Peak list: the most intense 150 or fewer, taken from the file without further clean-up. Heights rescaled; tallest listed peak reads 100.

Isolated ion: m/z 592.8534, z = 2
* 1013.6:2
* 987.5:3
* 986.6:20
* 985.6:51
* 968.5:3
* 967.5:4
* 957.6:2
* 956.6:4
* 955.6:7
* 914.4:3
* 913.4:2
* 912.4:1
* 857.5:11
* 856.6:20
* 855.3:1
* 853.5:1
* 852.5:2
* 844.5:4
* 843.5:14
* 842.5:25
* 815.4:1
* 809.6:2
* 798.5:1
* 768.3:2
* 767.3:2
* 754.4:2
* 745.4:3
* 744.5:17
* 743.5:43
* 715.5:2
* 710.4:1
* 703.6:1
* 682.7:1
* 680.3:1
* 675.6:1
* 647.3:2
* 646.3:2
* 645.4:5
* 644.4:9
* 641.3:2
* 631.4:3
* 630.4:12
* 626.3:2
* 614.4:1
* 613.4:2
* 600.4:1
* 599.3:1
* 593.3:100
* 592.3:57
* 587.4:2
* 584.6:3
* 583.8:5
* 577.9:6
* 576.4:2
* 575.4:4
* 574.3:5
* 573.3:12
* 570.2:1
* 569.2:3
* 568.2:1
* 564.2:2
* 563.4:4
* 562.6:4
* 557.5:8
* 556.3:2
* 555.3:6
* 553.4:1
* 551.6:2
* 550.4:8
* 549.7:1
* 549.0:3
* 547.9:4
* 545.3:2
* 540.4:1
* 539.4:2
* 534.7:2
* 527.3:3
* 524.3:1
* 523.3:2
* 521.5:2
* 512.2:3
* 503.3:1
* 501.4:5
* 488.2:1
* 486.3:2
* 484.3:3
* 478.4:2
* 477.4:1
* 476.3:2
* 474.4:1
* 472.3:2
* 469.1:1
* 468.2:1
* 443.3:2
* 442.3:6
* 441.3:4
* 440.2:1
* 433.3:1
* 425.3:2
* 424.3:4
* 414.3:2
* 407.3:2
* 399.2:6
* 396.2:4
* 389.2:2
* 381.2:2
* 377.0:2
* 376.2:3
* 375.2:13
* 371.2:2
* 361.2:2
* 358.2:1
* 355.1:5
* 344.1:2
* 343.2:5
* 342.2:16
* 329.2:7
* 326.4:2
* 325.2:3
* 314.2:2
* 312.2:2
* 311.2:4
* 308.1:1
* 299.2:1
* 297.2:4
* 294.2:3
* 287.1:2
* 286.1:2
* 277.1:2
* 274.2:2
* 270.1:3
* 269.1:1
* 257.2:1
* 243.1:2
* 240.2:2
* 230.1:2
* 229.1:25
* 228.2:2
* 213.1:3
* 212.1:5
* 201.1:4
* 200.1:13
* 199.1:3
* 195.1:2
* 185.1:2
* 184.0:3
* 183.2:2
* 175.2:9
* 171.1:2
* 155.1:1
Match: AKEIIENIVR, secure, 99%
PTMs: none | Formula: C52H93N15O16 | Calculated monoisotopic mass: 1183.6925 Da | Backbone bonds with an ion: 9 of 9 | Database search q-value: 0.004 | Neutral mass: 1183.692 Da | Residues the ladder does not order: none
Fragment matches: y1 = 175.2, b2-NH3 = 183.2, b2 = 200.1, y2-NH3 = 257.2, y2 = 274.2, b3-H2O = 311.2, b3 = 329.2, a4 = 414.3, b4-H2O = 424.3, b4 = 442.3, b4 iso1 = 443.3, y4 = 501.4, b5 = 555.3, b5 iso1 = 556.3, y9++ = 557.5, precursor-H2O++ = 583.8, y5-NH3 = 613.4, y5 = 630.4, y5 iso1 = 631.4, y6 = 743.5, y6 iso1 = 744.5, b7 = 798.5, y7 = 856.6, y7 iso1 = 857.5, y8-H2O = 967.5, y8 = 985.6, y8 iso1 = 986.6

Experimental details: An anaerobic enrichment culture dominated by Acetobacterium wieringae (with a minor Comamonas sp.) was grown on H2/bicarbonate with or without isoprene to find proteins involved in isoprene reduction to methylbutene. Label-free comparative metaproteomics of replicate cultures from both conditions was combined with metagenome-assembled genomes. The sample: organism: enrichment culture (Acetobacterium wieringae and Comamonas sp.); material: cells; medium: H2/bicarbonate minimal medium; treatment: no isoprene; time: 10 days. The protein sample was treated with trypsin for digestion. Acquisition: HCD on Orbitrap Fusion Lumos. Fragment tolerance: 0.5 m/z.